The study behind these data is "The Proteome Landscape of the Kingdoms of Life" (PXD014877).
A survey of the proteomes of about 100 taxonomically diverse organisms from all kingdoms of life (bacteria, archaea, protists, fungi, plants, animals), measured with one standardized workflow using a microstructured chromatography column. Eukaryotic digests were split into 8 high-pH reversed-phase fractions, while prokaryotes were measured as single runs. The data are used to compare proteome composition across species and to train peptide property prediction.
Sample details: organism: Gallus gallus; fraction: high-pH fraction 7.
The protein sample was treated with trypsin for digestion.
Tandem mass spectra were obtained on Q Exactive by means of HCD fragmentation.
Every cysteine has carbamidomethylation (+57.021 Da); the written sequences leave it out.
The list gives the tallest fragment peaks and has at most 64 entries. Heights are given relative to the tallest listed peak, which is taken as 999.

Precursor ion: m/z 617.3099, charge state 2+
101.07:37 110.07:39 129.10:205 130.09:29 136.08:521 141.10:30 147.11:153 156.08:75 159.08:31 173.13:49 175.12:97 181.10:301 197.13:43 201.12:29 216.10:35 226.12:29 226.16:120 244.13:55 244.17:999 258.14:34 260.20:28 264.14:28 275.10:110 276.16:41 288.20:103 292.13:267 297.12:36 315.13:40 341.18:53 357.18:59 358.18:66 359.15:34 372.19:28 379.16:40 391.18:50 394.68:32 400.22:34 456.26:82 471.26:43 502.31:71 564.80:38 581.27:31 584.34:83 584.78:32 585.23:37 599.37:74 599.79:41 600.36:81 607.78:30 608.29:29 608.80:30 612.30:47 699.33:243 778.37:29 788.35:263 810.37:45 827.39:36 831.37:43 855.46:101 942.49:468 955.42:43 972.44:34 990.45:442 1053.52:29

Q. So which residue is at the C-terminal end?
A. It is lysine (K).

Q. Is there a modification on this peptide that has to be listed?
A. None to report.

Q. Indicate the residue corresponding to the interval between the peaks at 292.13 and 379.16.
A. The residue matching the gap of 87.03 is serine (S), residue mass 87.03.

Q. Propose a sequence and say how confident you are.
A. YQSGVDKPDPK [99%]

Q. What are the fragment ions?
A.
imm. Q: 101.07
y1-H2O: 129.10
y1-NH3: 130.09
imm. Y: 136.08
y1: 147.11
internal QS: 216.10
y2-H2O: 226.16
internal DK: 244.13
y2: 244.17
a2: 264.14
b2-NH3: 275.10
b2: 292.13
y3-H2O: 341.18
internal SGVD: 359.15
b3: 379.16
internal GVDK: 400.22
y5: 584.34
precursor-NH3^2: 608.80
b7: 778.37
y8: 855.46
y9: 942.49
b9-H2O: 972.44
b9: 990.45
y10-NH3: 1053.52

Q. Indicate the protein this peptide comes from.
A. Interferon regulatory factor 2 (IRF2, Q98925, Gallus gallus), residues 65 to 75.

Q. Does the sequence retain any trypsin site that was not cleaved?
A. None present.